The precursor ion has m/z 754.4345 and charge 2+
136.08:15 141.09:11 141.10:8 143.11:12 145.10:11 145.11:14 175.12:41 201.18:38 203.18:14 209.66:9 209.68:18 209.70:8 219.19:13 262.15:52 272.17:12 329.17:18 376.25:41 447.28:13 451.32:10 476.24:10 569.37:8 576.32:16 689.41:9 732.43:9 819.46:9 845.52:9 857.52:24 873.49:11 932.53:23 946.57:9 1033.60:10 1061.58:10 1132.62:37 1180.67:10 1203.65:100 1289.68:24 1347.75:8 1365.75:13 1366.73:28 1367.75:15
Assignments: y_2 262.15 | b_1 376.25 | y_1 175.12 | y_10 1132.62 | y_8 932.53 | b_3 576.32 | b_2 447.28 | b_6-H2O 873.49 | y_9 1061.58 | y_7 819.46 | b_4 689.41
Best hit: [iTRAQ8plex]-AAELTTLLESR
Confidence in the match: very high
Theoretical neutral mass: 1506.8560 Da | Precursor mass error: -1.0 ppm | Intensity explained: 35% | Neutral mass: 1506.854 Da

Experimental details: organism=Triticum aestivum. The digesting enzyme was trypsin. Which instrument? Q Exactive HF.